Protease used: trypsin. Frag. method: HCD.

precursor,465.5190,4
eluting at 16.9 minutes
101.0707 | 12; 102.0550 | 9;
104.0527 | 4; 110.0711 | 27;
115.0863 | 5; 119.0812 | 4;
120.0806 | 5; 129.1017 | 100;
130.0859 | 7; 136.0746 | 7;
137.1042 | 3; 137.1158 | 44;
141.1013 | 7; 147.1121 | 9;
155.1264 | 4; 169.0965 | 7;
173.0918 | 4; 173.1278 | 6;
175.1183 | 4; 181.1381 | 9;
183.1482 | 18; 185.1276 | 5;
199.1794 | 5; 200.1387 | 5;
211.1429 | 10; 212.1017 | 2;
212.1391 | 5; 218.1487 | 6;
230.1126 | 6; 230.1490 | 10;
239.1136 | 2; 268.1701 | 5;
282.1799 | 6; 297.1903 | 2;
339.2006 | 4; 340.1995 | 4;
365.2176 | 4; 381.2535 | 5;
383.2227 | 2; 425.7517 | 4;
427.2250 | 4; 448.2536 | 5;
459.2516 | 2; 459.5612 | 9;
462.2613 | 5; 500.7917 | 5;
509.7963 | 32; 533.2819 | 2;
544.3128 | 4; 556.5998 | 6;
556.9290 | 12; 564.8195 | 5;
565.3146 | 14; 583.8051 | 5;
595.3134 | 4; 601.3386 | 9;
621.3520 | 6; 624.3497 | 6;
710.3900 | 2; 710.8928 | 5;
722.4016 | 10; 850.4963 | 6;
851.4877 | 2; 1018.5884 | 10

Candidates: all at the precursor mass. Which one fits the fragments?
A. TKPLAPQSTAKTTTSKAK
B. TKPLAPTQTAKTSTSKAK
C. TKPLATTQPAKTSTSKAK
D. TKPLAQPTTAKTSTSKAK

Pick C, TKPLATTQPAKTSTSKAK.

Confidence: secure, 99%
Fragment annotation: 129.1017 y1-H2O; 509.7963 y10 2+; 565.3146 y11-NH3 2+; 101.0707 Imm-Q; 722.4016 y7; 230.1490 b2; 1018.5884 y10; 147.1121 y1; 130.0859 y1-NH3; 282.1799 PLA internal; 624.3497 y12 2+; 218.1487 y2; 850.4963 y8; 621.3520 y6; 500.7917 y10-H2O 2+; 212.1391 b2-H2O; 564.8195 y11-H2O 2+; 200.1387 y2-H2O; 340.1995 y10 3+; 425.7517 y8 2+; 710.3900 y14 2+; 297.1903 PAK internal